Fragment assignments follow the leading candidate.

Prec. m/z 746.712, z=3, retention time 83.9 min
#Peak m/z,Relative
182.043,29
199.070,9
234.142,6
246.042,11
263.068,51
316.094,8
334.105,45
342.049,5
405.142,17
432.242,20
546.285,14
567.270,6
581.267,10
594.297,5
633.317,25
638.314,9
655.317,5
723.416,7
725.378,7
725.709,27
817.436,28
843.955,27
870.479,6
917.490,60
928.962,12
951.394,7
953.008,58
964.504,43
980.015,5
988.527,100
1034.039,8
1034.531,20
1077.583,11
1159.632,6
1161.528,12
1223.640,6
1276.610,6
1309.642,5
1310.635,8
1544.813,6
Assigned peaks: {"234.14": "y2 +SK", "432.24": "y4 +PT", "546.29": "y5 +N", "633.32": "y6 +S", "817.44": "y8 +AL", "964.50": "y9 +F", "1077.58": "y10 +I", "843.96": "y15 2+", "917.49": "y16 2+ +F", "953.01": "y17 2+ +A", "988.53": "y18 2+ +A", "263.07": "b2 +DM[+15.9949]", "334.11": "b3 +A", "405.14": "b4 +A", "951.39": "b8", "1161.53": "b10 +PI", "581.27": "b10 2+", "980.02": "y18-NH3 2+", "199.07": "b2-CH4SO", "316.09": "b3-H2O", "725.38": "p-CH4SO 3+"}
Top candidate: DM[+15.9949]AAFNERPIIFALSNPTSK [high, 99%]
Calculated mass: 2237.1151 Da | Share of listed intensity explained: 75% | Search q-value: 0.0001 | Protein: NADP-dependent malic enzyme (ME1, P48163) | Residues the ladder does not order: D1-M2, N6-R8, P9-I10, A13-L14, P17-T18, S19-K20

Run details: The origin of the sample is Homo sapiens. Digestion of the proteins employed trypsin. Mass spectrometer: Orbitrap Fusion Lumos. Fragmentation method: HCD.